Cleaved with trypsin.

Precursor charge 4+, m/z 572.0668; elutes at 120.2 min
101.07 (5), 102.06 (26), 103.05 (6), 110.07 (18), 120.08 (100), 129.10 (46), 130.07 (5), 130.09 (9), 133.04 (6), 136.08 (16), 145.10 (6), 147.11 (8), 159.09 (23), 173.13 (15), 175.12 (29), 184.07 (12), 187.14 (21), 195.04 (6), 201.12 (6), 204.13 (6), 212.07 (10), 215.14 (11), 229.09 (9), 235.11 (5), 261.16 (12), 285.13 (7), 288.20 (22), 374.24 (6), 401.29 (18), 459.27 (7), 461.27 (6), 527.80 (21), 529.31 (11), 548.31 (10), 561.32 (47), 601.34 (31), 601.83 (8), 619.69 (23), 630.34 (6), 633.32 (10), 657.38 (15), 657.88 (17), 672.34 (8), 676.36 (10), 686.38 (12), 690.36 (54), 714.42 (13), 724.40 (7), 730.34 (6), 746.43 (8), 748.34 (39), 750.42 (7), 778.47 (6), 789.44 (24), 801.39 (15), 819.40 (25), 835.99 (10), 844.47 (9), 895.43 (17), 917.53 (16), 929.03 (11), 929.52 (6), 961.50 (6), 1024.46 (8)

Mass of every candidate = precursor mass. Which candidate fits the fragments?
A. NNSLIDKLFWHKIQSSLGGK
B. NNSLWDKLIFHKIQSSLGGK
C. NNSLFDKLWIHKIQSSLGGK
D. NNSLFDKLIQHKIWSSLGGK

B

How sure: near certain, 99%
Explained peaks:
147.11	y1+
204.13	y2+
261.16	y3+
374.24	y4+
461.27	y5+
548.31	y6+
676.36	y7+
789.44	y8+
917.53	y9+
459.27	y9++
527.80	y10++
601.34	y11++
657.88	y12++
714.42	y13++
778.47	y14++
835.99	y15++
929.03	y16++
619.69	y16+++
657.38	y17+++
686.38	y18+++
724.40	y19+++
229.09	b2+
129.10	y1-H2O+
130.09	y1-NH3+
212.07	b2-NH3+
173.13	int(SL-CO)
201.12	int(SL)
285.13	int(FH)
101.07	imm(Q)
110.07	imm(H)
120.08	imm(F)
159.09	imm(W)